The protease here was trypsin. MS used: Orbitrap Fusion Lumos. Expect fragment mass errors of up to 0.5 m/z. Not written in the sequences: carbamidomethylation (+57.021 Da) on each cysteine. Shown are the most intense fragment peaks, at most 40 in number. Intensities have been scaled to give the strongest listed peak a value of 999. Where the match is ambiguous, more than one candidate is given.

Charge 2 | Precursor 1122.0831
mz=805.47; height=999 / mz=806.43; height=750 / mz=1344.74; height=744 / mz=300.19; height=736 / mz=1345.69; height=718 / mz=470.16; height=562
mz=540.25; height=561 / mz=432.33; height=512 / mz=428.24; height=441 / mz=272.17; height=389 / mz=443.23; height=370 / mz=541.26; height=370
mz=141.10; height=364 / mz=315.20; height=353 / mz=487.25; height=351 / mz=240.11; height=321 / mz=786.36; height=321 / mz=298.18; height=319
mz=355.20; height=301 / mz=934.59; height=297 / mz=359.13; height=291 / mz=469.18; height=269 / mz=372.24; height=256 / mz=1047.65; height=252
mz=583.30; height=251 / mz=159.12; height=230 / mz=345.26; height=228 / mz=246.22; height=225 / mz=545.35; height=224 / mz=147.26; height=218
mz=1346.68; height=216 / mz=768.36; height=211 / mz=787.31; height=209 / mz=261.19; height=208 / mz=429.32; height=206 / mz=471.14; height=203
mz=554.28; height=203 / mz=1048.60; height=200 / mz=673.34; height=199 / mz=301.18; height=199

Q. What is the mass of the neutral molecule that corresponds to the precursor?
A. First m/z − 1.00728, then × 2: 2242.152 Da.

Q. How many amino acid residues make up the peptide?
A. Peptide length = 19 residues.

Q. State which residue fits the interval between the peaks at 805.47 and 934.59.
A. Here the gap is 129.12, a match for glutamate (E) with its residue mass of 129.04.

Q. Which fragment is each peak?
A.
147.26 → y1
159.12 → Imm-W
246.22 → y2
272.17 → a2
300.19 → b2
345.26 → y3
428.24 → b3
432.33 → y4
545.35 → y5
673.34 → y12++
768.36 → b6-H2O
786.36 → b6
787.31 → b6 isotope
805.47 → y7
934.59 → y8
1047.65 → y9
1048.60 → y9 isotope
1344.74 → y12
1345.69 → y12 isotope

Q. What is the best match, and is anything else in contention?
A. IWQQDDLPAELEPYISVVK (confidence 0.99)

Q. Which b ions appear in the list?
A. b2, b3 and b6.

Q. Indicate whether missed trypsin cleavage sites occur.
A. There are none.